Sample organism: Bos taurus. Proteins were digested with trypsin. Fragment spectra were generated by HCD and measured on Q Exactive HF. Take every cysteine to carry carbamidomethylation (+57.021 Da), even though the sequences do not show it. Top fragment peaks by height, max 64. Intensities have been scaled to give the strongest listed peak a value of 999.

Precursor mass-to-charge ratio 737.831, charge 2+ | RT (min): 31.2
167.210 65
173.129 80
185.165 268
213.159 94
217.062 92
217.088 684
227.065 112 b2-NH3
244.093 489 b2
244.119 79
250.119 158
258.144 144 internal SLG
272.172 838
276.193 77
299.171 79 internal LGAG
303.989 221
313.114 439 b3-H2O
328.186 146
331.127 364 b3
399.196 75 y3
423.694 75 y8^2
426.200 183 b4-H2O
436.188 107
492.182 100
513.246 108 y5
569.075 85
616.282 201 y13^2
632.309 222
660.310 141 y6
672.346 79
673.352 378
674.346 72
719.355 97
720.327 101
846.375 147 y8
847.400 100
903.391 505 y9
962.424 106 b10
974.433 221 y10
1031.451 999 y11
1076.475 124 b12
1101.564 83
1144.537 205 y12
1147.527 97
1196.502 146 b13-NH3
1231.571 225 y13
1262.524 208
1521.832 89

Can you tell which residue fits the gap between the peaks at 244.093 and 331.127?
Measured gap 87.034 versus residue mass 87.032: a match to serine (S).

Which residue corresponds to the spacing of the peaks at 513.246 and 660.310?
Peak-to-peak difference 147.064; matches phenylalanine (F), residue mass 147.068.

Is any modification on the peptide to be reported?
The answer is no.

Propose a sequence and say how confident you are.
DQSLGAGGEFGGHDK [high]

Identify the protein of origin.
Vesicular inhibitory amino acid transporter (SLC32A1, G3N354), residues 100 to 114.

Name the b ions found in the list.
b2, b3, b10 and b12.

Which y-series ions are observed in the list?
y3, y5, y6, y8, y9, y10, y11, y12 and y13.